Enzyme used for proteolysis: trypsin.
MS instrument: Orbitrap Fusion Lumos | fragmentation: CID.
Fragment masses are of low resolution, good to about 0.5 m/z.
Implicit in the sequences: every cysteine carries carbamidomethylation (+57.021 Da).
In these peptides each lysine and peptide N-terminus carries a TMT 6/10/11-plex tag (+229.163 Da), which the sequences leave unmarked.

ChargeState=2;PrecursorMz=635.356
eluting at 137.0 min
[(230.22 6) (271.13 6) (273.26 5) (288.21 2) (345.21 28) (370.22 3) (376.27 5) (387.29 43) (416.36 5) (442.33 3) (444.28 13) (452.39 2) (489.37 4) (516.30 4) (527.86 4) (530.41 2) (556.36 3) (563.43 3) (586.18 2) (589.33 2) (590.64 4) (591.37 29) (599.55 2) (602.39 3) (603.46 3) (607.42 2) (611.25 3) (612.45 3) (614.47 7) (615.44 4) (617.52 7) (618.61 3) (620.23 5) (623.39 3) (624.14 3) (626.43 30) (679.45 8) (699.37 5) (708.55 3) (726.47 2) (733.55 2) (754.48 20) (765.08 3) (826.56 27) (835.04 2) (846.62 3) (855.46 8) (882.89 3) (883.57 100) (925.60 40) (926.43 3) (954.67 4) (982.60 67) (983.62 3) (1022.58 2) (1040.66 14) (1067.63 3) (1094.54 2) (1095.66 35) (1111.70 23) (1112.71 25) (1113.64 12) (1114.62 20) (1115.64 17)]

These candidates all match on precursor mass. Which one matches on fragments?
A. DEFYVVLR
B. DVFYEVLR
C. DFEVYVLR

B, sequence DVFYEVLR. How many b and y ions does each candidate match? 7 for A, 13 for B and 7 for C.

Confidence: near certain
Identified fragments: 288.21 y2, 345.21 b1, 370.22 y3-NH3, 387.29 y3, 416.36 a2, 444.28 b2, 516.30 y4, 563.43 a3, 591.37 b3, 626.43 parent-H2O 2+, 679.45 y5, 726.47 a4, 754.48 b4, 826.56 y6, 855.46 a5, 883.57 b5, 925.60 y7, 926.43 y7 M+1, 982.60 b6, 983.62 b6 M+1, 1067.63 a7, 1095.66 b7